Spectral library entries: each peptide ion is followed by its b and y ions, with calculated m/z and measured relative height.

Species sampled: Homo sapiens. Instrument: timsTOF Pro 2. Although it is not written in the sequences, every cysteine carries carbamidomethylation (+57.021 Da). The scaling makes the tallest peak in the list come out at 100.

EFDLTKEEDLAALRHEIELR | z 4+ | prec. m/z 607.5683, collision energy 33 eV
288.203 [21] <y2>
398.719 [44] <y6(2+)>
417.246 [43] <y3>
476.770 [32] <y7(2+)>
530.330 [22] <y4>
533.312 [54] <y8(2+)>
554.246 [40] <b9(2+)>
568.830 [100] <y9(2+)>
604.349 [56] <y10(2+)>
606.277 [9] <b5>
659.372 [27] <y5>
660.891 [43] <y11(2+)>
718.404 [15] <y12(2+)>
782.926 [60] <y13(2+)>
796.431 [31] <y6>
816.417 [8] <b14(2+)>
847.447 [39] <y14(2+)>
863.415 [11] <b7>
911.495 [27] <y15(2+)>
962.018 [29] <y16(2+)>
1107.484 [28] <b9>

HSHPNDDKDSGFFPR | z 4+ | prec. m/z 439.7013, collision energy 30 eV
225.098 [44] <b2>
272.172 [100] <y2>
362.157 [28] <b3>
402.157 [77] <b7(2+)>
419.240 [75] <y3>
477.246 [46] <y8(2+)>
566.309 [57] <y4>
623.330 [24] <y5>
688.280 [20] <b6>
710.362 [76] <y6>
803.307 [28] <b7>
825.389 [22] <y7>
953.484 [18] <y8>
1183.538 [29] <y10>

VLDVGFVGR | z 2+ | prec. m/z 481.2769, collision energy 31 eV
328.187 [27] <b3>
331.209 [46] <y3>
478.277 [38] <y4>
484.277 [4] <b5>
535.299 [53] <y5>
634.367 [100] <y6>
730.413 [5] <b7>
749.394 [83] <y7>
787.435 [20] <b8>
862.478 [30] <y8>

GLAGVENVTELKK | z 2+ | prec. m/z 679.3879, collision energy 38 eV
275.208 [56] <y2>
299.171 [44] <b4>
388.292 [25] <y3>
398.240 [38] <b5>
517.334 [16] <y4>
527.282 [32] <b6>
618.382 [20] <y5>
717.451 [17] <y6>
831.493 [31] <y7>
841.441 [45] <b9>
960.536 [100] <y8>
970.484 [14] <b10>
1059.604 [33] <y9>
1083.568 [14] <b11>
1116.626 [39] <y10>
1187.663 [19] <y11>

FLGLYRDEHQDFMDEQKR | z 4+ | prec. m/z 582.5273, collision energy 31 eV
261.160 [40] <b2>
303.214 [44] <y2>
403.695 [42] <y6(2+)>
431.265 [76] <b4>
431.272 [44] <y3>
477.229 [35] <y7(2+)>
534.743 [50] <y8(2+)>
560.315 [49] <y4>
598.772 [49] <y9(2+)>
667.301 [49] <y10(2+)>
675.342 [48] <y5>
687.826 [71] <b11(2+)>
731.823 [59] <y11(2+)>
806.383 [82] <y6>
865.457 [100] <b7>
867.387 [51] <y13(2+)>
884.393 [71] <b14(2+)>
948.915 [43] <b15(2+)>
948.918 [49] <y14(2+)>
953.451 [37] <y7>
994.499 [33] <b8>
1005.460 [27] <y15(2+)>
1068.478 [38] <y8>
1196.536 [13] <y9>

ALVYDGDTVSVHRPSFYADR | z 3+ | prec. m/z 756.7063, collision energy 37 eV
284.197 [54] <b3>
506.254 [40] <y8(2+)>
574.783 [34] <y9(2+)>
624.318 [29] <y10(2+)>
667.834 [37] <y11(2+)>
707.360 [22] <b13(2+)>
717.368 [19] <y12(2+)>
734.336 [14] <b7>
758.347 [45] <y6>
767.892 [54] <y13(2+)>
825.405 [47] <y14(2+)>
835.383 [20] <b8>
853.916 [37] <y15(2+)>
855.400 [41] <y7>
911.429 [24] <y16(2+)>
934.452 [22] <b9>
992.961 [100] <y17(2+)>
1042.495 [45] <y18(2+)>
1047.500 [22] <b19(2+)>

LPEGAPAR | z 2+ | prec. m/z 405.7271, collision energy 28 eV
211.144 [18] <b2>
246.156 [37] <y2>
343.209 [46] <y3>
397.208 [31] <b4>
414.246 [23] <y4>
468.245 [28] <b5>
471.267 [100] <y5>
600.310 [98] <y6>
697.363 [70] <y7>

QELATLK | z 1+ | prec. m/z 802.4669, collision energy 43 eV
258.108 [49] <b2>
260.197 [56] <y2>
361.245 [52] <y3>
371.193 [80] <b3>
432.282 [58] <y4>
442.230 [14] <b4>
543.277 [100] <b5>
545.366 [93] <y5>
656.361 [36] <b6>

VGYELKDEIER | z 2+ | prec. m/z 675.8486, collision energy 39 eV
304.162 [41] <y2>
320.160 [36] <b3>
417.246 [35] <y3>
449.203 [38] <b4>
546.288 [52] <y4>
562.287 [17] <b5>
661.315 [45] <y5>
690.382 [26] <b6>
789.410 [64] <y6>
805.409 [24] <b7>
902.494 [100] <y7>
934.452 [15] <b8>
1031.537 [28] <y8>
1047.536 [28] <b9>
1176.578 [23] <b10>
1194.600 [17] <y9>
1251.622 [21] <y10>

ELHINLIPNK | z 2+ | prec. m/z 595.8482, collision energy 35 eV
358.208 [89] <y3>
380.193 [100] <b3>
471.293 [87] <y4>
493.277 [56] <b4>
607.320 [55] <b5>
698.420 [62] <y6>
720.404 [78] <b6>
811.504 [69] <y7>
833.488 [54] <b7>
948.562 [66] <y8>
1044.584 [24] <b9>

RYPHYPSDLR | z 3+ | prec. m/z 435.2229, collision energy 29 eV
288.203 [100] <y2>
294.161 [83] <y5(2+)>
320.172 [48] <b2>
403.230 [79] <y3>
417.224 [50] <b3>
490.262 [66] <y4>
554.283 [80] <b4>
587.315 [91] <y5>
717.347 [43] <b5>
750.378 [47] <y6>